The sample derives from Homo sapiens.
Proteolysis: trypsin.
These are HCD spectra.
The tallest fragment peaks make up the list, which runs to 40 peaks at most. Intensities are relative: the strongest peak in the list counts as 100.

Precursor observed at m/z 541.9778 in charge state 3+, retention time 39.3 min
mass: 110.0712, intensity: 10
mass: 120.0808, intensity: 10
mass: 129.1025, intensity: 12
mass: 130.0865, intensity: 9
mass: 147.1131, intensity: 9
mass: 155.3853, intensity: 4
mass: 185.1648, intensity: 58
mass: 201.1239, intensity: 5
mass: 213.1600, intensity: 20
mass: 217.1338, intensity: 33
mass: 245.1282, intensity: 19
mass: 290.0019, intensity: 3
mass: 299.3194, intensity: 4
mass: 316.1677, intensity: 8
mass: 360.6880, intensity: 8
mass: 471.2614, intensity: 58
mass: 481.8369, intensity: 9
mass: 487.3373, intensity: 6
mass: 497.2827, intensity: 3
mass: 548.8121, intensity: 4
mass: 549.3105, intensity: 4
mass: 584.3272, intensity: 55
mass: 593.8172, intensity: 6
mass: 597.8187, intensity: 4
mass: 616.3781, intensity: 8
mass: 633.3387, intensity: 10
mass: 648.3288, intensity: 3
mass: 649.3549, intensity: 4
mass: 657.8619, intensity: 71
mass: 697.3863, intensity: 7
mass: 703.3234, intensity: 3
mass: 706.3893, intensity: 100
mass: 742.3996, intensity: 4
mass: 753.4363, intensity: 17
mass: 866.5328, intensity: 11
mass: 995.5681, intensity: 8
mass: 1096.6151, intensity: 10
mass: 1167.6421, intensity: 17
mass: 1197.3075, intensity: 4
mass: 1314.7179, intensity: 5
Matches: {"LVPFATELHERLAK": "99%"}
Modifications: none; Elemental formula: C75H122N20O20; Calculated mass: 1622.9144 Da; Backbone bonds with an ion: 10 of 13; Protein match: Apolipoprotein A-IV (APOA4, P06727); Position in protein: 80-93; Taxon: Homo sapiens; Order taken from the database: L1-V2, R11-A13
Peak annotations: 147.1131 (y1), 487.3373 (y4), 616.3781 (y5), 753.4363 (y6), 866.5328 (y7), 995.5681 (y8), 1096.6151 (y9), 548.8121 (y9(2+)), 1167.6421 (y10), 584.3272 (y10(2+)), 1314.7179 (y11), 657.8619 (y11(2+)), 706.3893 (y12(2+)), 471.2614 (y12(3+)), 213.1600 (b2), 129.1025 (y1-H2O), 130.0865 (y1-NH3), 201.1239 (y2-NH3), 649.3549 (y11-NH3(2+)), 697.3863 (y12-H2O(2+)), 185.1648 (a2), 217.1338 (int(PF-CO)), 245.1282 (int(PF)), 316.1677 (int(PFA)), 110.0712 (imm. H), 120.0808 (imm. F), 549.3105 (y9(2+) isotope)